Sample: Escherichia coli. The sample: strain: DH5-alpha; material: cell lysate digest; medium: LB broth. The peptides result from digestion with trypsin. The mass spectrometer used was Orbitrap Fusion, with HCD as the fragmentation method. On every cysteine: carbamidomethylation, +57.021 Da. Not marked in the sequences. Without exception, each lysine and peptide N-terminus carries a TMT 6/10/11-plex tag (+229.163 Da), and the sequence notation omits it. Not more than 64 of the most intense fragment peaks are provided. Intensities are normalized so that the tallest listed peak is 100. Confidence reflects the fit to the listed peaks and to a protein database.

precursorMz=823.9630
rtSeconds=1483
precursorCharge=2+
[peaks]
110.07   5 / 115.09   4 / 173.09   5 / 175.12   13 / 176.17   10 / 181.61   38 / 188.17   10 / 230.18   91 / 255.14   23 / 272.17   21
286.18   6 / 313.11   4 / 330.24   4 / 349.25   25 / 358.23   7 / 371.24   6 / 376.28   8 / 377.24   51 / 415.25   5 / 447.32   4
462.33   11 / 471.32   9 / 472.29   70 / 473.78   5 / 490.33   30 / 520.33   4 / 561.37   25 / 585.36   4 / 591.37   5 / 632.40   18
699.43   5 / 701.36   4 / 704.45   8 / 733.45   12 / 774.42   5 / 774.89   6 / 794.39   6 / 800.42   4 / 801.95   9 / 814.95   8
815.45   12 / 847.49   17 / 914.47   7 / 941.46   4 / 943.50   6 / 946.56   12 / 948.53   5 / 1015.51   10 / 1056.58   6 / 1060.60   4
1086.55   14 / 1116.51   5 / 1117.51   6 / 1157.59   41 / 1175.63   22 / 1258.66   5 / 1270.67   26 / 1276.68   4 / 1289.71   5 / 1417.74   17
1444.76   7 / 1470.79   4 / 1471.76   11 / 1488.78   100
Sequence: FIAATNVNDTVPR (very high, 99%)
PTMs: only the fixed ones; Calculated mass: 1645.8991 Da; Matched intensity: 53%; Cleavages seen: 12 of 12; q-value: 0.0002; Organism: Escherichia coli; Measured neutral mass: 1645.911 Da
Marked peaks:
m/z 173.09: internal AT
m/z 175.12: y(1)+
m/z 255.14: y(2)-NH3+
m/z 272.17: y(2)+
m/z 349.25: a(1)+
m/z 371.24: y(3)+
m/z 377.24: b(1)+
m/z 462.33: a(2)+
m/z 472.29: y(4)+
m/z 490.33: b(2)+
m/z 561.37: b(3)+
m/z 632.40: b(4)+
m/z 701.36: y(6)+
m/z 733.45: b(5)+
m/z 800.42: y(7)+
m/z 814.95: prec-H2O++
m/z 815.45: prec-NH3++
m/z 847.49: b(6)+
m/z 914.47: y(8)+
m/z 946.56: b(7)+
m/z 1015.51: y(9)+
m/z 1060.60: b(8)+
m/z 1086.55: y(10)+
m/z 1157.59: y(11)+
m/z 1175.63: b(9)+
m/z 1258.66: b(10)-H2O+
m/z 1270.67: y(12)+
m/z 1276.68: b(10)+